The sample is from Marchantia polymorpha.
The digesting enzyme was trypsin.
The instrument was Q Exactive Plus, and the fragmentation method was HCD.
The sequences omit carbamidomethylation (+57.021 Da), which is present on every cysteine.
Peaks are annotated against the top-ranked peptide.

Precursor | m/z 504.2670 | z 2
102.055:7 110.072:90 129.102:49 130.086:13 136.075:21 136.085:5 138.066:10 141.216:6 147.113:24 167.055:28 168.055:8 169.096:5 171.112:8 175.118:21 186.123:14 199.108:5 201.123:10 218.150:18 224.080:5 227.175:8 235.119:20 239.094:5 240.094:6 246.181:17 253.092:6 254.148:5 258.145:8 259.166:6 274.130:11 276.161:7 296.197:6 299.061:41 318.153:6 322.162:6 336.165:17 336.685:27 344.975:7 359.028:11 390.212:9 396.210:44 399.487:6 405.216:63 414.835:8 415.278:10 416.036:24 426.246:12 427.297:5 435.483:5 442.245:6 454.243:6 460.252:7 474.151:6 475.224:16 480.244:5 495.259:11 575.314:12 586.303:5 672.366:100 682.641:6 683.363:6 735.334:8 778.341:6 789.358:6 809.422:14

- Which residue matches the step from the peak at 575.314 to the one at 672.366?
  Peak-to-peak difference 97.052; matches proline (P), residue mass 97.053.

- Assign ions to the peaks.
  y6 672.37; immonium H 110.07; y7++ 405.22; y7-H2O++ 396.21; y6++ 336.69; y1 175.12; internal PH 235.12; b3 336.17; y7 809.42; y5 575.31; parent-H2O++ 495.26; internal VT 201.12; a2 171.11; immonium E 102.06; b3-H2O 318.15; internal PA 169.10; b2 199.11

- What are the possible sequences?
  * TPHPAEVTR [0.95]

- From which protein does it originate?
  Uncharacterized protein (MARPO_0012s0185, A0A2R6XJG1), residues 301 to 309.

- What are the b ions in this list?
  b2 and b3.